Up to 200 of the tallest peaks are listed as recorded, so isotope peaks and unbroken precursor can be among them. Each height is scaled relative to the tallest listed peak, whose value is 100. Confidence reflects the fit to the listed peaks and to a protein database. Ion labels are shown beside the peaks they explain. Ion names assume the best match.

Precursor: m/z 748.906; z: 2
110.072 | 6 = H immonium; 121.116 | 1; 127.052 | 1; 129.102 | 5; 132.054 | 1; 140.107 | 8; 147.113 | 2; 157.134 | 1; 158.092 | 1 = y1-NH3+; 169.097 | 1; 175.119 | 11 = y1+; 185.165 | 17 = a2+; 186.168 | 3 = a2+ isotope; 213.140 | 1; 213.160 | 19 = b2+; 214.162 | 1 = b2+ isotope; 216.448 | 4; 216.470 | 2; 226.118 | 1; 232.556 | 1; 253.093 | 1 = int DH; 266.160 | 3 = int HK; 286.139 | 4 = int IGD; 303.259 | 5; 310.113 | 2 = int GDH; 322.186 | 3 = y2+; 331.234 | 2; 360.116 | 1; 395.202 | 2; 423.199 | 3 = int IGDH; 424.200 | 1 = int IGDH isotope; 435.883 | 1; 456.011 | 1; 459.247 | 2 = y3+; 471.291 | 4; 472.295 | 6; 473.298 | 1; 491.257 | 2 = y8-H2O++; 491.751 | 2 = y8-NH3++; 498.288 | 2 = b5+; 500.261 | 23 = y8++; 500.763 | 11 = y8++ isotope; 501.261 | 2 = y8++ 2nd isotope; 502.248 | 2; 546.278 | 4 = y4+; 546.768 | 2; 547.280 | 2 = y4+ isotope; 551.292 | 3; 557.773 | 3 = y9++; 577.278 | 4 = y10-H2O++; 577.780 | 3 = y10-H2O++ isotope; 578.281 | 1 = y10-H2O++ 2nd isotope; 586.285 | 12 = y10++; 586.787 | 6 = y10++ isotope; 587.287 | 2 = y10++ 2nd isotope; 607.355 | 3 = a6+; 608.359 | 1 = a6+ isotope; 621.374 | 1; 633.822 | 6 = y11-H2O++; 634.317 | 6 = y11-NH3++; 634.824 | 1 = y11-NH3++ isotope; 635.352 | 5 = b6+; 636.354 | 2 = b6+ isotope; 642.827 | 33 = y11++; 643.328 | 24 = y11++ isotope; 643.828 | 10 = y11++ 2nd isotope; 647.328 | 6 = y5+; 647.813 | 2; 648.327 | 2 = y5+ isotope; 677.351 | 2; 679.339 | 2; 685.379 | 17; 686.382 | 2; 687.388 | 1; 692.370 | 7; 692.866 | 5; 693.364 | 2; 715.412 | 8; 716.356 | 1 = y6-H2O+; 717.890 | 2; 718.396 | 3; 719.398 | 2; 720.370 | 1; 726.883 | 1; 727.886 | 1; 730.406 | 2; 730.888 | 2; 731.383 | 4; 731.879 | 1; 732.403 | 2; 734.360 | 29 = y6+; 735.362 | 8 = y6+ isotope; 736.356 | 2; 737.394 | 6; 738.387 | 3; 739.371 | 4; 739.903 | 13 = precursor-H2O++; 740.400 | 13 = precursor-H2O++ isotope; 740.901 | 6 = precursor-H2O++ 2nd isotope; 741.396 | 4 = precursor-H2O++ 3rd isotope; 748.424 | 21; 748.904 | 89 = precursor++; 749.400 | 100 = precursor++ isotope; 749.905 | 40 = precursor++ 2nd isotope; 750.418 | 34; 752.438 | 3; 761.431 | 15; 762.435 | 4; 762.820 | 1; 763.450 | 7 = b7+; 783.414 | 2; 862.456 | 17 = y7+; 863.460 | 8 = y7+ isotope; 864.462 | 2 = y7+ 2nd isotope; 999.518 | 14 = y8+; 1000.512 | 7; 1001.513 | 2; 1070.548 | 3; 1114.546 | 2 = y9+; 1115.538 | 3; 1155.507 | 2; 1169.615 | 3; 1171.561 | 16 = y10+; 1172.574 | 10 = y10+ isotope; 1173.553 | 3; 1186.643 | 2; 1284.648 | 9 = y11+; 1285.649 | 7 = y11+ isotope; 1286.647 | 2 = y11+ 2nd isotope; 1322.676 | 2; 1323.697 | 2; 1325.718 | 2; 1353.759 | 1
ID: LVIGDHKSTSHFR
Reliability: 0.99
Modified residues: none; Molecular formula: C66H105N21O19; Monoisotopic mass: 1495.7896 Da; Intensity explained: 72%; Bonds covered: 11 of 12; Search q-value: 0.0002; Protein match: Small acidic protein (SMAP, O00193); Position in protein: 56-68; Taxon: Homo sapiens; Precursor neutral mass: 1495.797 Da; Order taken from the database: L1-V2

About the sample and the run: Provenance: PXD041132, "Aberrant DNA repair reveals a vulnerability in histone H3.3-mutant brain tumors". Sample: Homo sapiens. The proteins had been digested by trypsin. Acquisition details: instrument Q Exactive HF, fragmentation HCD.